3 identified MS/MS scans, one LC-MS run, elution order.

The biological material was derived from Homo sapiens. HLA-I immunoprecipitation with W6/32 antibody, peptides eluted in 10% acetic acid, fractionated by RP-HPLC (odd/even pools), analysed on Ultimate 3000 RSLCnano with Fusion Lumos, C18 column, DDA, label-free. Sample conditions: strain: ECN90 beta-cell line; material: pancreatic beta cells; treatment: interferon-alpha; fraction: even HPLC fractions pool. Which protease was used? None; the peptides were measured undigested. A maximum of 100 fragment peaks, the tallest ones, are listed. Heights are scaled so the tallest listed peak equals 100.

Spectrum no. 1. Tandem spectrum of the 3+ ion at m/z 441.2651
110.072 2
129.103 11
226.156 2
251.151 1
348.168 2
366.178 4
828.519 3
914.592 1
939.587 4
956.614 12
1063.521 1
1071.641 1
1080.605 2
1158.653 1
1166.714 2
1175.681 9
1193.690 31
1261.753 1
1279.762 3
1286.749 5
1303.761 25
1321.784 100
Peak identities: 956.614 is y7, 1071.641 is y8 +D, 251.151 is b2 +HL, 366.178 is b3 +D, 1175.681 is b9, 129.103 is y1-H2O, 939.587 is y7-NH3, 1166.714 is y9-H2O, 348.168 is b3-H2O, 1158.653 is b9-NH3, 1321.784 is precursor, 110.072 is immonium H
Ranking:
  HLDRRERVLK: highly likely
Modified residues: none | Elemental formula: C56H100N22O15 | Protein: ELL-associated factor 2 (EAF2, Q96CJ1) | Observed mass: 1320.773 Da | Order not shown by the fragments: H1-L2, R4-L9

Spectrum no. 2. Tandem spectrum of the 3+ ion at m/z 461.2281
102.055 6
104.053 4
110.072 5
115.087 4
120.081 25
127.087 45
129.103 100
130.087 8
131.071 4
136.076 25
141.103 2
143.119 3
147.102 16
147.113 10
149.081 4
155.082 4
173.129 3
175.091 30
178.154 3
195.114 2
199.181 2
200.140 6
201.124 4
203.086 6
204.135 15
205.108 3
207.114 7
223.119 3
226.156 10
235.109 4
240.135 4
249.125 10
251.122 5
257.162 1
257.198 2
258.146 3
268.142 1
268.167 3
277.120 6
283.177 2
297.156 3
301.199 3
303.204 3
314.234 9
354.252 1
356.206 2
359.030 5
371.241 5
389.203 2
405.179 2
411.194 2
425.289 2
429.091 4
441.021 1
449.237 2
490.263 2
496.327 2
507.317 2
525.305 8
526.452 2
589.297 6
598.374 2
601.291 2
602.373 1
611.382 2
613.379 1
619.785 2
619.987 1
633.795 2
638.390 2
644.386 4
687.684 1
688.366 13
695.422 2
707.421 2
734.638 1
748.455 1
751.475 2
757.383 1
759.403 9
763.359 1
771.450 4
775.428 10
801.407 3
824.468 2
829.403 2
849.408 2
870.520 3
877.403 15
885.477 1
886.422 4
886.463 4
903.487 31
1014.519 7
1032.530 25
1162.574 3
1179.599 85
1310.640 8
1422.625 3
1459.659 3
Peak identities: 147.113 is y1 +K, 204.135 is y2 +G, 303.204 is y3 +V, 644.386 is y6 +RAN, 775.428 is y7 +M, 903.487 is y8 +Q, 1032.530 is y9 +E, 1179.599 is y10 +F, 1310.640 is y11 +M, 203.086 is b2 +AM, 129.103 is y1-H2O, 130.087 is y1-NH3, 886.463 is y8-NH3, 1014.519 is y9-H2O, 1162.574 is y10-NH3, 175.091 is a2, 405.179 is internal FEQ, 102.055 is immonium E, 104.053 is immonium M, 120.081 is immonium F
Ranking:
  AMFEQMRANVGK: almost certain
Modified residues: none | Elemental formula: C58H96N18O17S2 | Protein: Eukaryotic translation initiation factor 3 subunit K (EIF3K, Q9UBQ5) | Observed mass: 1380.662 Da | Order not shown by the fragments: R7-N9

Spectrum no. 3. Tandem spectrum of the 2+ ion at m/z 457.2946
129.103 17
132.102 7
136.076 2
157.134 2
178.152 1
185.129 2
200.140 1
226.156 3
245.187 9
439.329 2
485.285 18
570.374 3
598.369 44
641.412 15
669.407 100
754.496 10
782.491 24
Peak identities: 132.102 is y1 +L, 245.187 is y2 +L, 485.285 is b5, 598.369 is b6 +L, 669.407 is b7 +A, 782.491 is b8 +L, 570.374 is a6, 641.412 is a7, 754.496 is a8, 157.134 is internal LA-CO, 185.129 is internal LA
Ranking:
  RSAAVLALL: highly likely
Modified residues: none | Elemental formula: C41H76N12O11 | Observed mass: 912.575 Da | Order not shown by the fragments: R1-V5